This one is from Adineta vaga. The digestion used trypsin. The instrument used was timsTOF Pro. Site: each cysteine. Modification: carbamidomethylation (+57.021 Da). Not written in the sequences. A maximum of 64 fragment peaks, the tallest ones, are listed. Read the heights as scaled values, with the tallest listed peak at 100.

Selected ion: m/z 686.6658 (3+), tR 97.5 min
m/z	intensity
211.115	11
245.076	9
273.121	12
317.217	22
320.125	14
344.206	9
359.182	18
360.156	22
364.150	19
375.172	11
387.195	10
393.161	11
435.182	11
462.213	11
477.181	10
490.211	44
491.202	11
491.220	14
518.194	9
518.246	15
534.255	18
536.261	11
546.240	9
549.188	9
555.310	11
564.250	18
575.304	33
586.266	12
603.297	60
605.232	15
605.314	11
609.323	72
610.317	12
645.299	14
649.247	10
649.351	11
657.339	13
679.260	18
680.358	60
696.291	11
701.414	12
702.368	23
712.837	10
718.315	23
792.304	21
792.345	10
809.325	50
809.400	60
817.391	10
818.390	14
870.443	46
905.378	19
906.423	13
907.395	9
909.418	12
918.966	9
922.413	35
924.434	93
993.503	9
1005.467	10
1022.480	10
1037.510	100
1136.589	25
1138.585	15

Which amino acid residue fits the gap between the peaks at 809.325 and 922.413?
They sit 113.088 apart, and that matches leucine or isoleucine (L/I) (residue mass 113.084).

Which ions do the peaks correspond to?
317.22: y3 +AVK
609.32: y5 +YE
680.36: y6 +A
809.40: y7 +E
924.43: y8 +D
1037.51: y9 +I
1136.59: y10 +V
320.13: b3 +GFD
564.25: b5 +PF
809.33: b7 +MN
922.41: b8 +L
906.42: y8-H2O
907.40: y8-NH3
546.24: b5-H2O
792.30: b7-NH3
905.38: b8-NH3
245.08: int. DE
360.16: int. FDP
364.15: int. EAY
393.16: int. FMN
490.21: int. PFMN
603.30: int. PFMNL
702.37: int. PFMNLV

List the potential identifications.
GFDPFMNLVIDEAYEAVK
Probability correct: 0.99
Competing matches: none found

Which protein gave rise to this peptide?
Small nuclear ribonucleoprotein G (VCS650_LOCUS20624, A0A814PUK3, Adineta steineri), residues 34 to 51; the same sequence is also encoded elsewhere (other genes: 4).

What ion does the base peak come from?
The ion observed at m/z 1037.510 is y9. It represents the last 9 residues (IDEAYEAVK), charge 1+.

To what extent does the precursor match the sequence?
Expected m/z 686.6678; deviation -2.9 ppm.

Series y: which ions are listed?
y3, y5, y6, y7, y8, y9 and y10.